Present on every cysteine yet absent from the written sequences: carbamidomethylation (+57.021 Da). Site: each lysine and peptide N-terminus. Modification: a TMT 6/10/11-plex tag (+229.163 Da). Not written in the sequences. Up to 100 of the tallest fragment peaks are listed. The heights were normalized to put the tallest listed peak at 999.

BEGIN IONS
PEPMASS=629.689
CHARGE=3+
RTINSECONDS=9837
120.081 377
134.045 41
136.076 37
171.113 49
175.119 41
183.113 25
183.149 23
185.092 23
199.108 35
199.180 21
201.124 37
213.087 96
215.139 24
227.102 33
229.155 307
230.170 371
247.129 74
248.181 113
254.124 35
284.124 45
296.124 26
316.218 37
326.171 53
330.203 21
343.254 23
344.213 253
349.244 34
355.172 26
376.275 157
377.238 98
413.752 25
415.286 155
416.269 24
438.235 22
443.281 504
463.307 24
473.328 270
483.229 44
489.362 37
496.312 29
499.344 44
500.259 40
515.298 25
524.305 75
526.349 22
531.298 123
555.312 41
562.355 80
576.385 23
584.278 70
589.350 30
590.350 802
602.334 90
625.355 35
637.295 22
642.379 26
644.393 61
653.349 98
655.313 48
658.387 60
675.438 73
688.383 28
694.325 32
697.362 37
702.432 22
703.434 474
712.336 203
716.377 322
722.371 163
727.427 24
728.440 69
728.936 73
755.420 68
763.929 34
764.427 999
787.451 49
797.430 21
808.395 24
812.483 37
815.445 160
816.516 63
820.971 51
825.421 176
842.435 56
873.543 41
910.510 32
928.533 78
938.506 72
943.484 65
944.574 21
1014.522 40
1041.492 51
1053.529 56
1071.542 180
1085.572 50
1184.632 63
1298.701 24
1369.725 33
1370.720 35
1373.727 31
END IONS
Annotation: y_1 +D (134.045) | y_2 +I (247.129) | y_7 (842.435) | y_8 +T (943.484) | y_9 +A (1014.522) | y_10 +G (1071.542) | y_11 +I (1184.632) | b_1 +N (344.213) | b_2 +V (443.281) | b_3 +F (590.350) | b_4 +I (703.434) | b_5 +I (816.516) | b_6 +G (873.543) | b_7 +A (944.574) | b_10 2+ +TNR (658.387) | b_12 2+ +PD (764.427) | b_13 2+ +I (820.971) | y_10-H2O (1053.529) | b_12-H2O 2+ (755.420) | a_1 (316.218) | a_2 (415.286) | a_3 (562.355) | a_4 (675.438) | internal IG (171.113) | internal PD-CO (185.092) | internal PD (213.087) | internal PDI (326.171) | internal NRPD (483.229) | immonium F (120.081) | tag ion (230.170)
Best match: NVFIIGATNRPDIID (confident, 99%)
Molecular formula: C82[13C]4H140N21[15N]O25
Calculated monoisotopic mass: 1886.0465 Da
Matched intensity: 55%
Bonds covered: 12 of 14
Source protein: Transitional endoplasmic reticulum ATPase (VCP, P55072)
Residues: 616-630
Observed mass: 1886.045 Da
Peptide ends: one end was not made by the enzyme
Order taken from the database: N9-R10, P11-D12

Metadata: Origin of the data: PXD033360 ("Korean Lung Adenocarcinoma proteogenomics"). Taxon: Homo sapiens. The sample: material: lung tissue; clinical group: never-smoker lung adenocarcinoma without EGFR or ALK alteration; extract: tryptic peptides, high-pH reversed-phase fraction, global proteome; fraction: 12. Peptides were produced with trypsin as the protease. Acquired on Q Exactive with HCD.